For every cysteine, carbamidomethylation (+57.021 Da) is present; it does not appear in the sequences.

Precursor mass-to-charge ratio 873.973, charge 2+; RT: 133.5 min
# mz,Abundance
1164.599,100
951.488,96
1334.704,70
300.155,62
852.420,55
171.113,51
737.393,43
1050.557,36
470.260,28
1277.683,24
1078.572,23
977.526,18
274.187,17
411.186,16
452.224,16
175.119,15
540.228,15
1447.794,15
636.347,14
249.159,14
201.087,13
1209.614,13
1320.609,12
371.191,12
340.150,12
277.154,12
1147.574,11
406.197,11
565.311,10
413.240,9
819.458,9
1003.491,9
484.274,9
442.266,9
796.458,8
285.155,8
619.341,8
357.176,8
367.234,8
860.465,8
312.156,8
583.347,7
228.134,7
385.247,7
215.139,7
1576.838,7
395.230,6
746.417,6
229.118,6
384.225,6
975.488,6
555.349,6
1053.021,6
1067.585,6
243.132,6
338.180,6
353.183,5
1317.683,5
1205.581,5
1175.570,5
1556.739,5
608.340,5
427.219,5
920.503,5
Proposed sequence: AVELGINVVDTAINYR (confidence 99%)
PTMs: none | Elemental formula: C77H127N21O25 | Calculated mass: 1745.9312 Da | Matched intensity: 70% | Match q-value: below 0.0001 | Species: Aquifex aeolicus | Observed mass: 1745.931 Da
Ions assigned: [(1164.60, "y(10)"), (951.49, "y(8)"), (1334.70, "y(12)"), (300.16, "b(3)"), (852.42, "y(7)"), (171.11, "b(2)"), (737.39, "y(6)"), (1050.56, "y(9)"), (470.26, "b(5)"), (1277.68, "y(11)"), (452.22, "y(3)"), (175.12, "y(1)"), (1447.79, "y(13)"), (636.35, "y(5)"), (1147.57, "y(10)-NH3"), (565.31, "y(4)"), (413.24, "b(4)"), (442.27, "a(5)"), (796.46, "b(8)"), (285.16, "int(GIN)"), (583.35, "b(6)"), (228.13, "int(IN)"), (385.25, "a(4)"), (215.14, "int(EL-CO)"), (1576.84, "y(14)"), (395.23, "b(4)-H2O"), (229.12, "int(VE)"), (384.23, "int(GINV)"), (555.35, "a(6)"), (243.13, "int(EL)"), (338.18, "y(2)"), (1317.68, "y(12)-NH3")]

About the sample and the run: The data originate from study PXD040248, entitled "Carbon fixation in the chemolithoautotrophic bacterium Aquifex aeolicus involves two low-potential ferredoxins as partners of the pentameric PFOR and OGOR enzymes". Sample origin: Aquifex aeolicus. Shotgun proteomic profiling of the chemolithoautotrophic hyperthermophile Aquifex aeolicus grown on hydrogen, thiosulfate and CO2, to check which carbon fixation enzymes (reverse TCA cycle, putative Wood-Ljungdahl-like pathway) are produced. These two runs are duplicate total-protein extracts prepared with the S-Trap method; there is no experimental contrast. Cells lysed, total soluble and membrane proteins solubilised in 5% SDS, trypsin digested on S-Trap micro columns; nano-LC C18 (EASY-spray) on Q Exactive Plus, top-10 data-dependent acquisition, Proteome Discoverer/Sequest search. Recorded for this sample: strain: VF5; material: cells; medium: SME mineral medium with thiosulfate under H2/CO2; time: late exponential phase; extract: total protein extract (5% SDS), S-Trap digestion. The proteins underwent trypsin digestion. Fragmentation: HCD.